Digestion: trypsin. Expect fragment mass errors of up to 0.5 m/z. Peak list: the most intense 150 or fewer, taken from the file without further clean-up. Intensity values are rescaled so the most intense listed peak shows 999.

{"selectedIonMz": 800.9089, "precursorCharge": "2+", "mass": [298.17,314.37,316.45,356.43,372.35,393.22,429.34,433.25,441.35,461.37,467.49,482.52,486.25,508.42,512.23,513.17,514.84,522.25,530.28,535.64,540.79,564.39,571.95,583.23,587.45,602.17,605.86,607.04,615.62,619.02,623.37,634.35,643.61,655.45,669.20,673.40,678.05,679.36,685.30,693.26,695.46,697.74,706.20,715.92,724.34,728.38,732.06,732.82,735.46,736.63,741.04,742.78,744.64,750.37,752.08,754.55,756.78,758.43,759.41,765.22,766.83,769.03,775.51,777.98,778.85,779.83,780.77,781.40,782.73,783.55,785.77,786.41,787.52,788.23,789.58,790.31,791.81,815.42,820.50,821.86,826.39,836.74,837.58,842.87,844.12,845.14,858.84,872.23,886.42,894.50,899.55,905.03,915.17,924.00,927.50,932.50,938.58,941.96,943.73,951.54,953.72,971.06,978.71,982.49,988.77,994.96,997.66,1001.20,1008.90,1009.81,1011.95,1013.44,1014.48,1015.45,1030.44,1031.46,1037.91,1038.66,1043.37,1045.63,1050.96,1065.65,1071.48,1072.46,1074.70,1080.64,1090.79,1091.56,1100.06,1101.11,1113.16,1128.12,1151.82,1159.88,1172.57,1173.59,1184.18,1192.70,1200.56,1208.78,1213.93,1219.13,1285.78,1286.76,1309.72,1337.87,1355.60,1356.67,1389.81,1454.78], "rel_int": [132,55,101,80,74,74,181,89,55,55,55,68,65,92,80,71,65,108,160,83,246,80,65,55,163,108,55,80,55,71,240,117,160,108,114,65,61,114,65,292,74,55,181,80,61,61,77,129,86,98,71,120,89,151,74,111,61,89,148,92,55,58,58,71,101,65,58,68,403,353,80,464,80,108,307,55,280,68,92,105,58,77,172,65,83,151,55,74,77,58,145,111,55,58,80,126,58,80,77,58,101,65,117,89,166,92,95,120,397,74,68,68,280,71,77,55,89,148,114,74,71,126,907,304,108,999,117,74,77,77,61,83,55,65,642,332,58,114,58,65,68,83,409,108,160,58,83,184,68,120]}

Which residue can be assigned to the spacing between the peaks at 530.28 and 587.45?
Gap: 57.17 | Match: glycine (G) | Residue mass: 57.02

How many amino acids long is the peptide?
It contains 14 residues.

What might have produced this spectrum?
- DTVITGDIYDYVVK (prob. 0.99)

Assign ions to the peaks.
y4 508.42 | y5 623.37 | y6 786.41 | y7 899.55 | y8 1014.48 | y9 1071.48 | y10 1172.57 | y11 1285.78 | b4 429.34 | b5 530.28 | b6 587.45 | b8 815.42 | b12 1355.60 | b13 1454.78 | b3-H2O 298.17 | b5-H2O 512.23 | precursor-H2O++ 791.81 | y6 isotope 787.52 | y8 isotope 1015.45 | y9 isotope 1072.46 | y10 isotope 1173.59 | y11 isotope 1286.76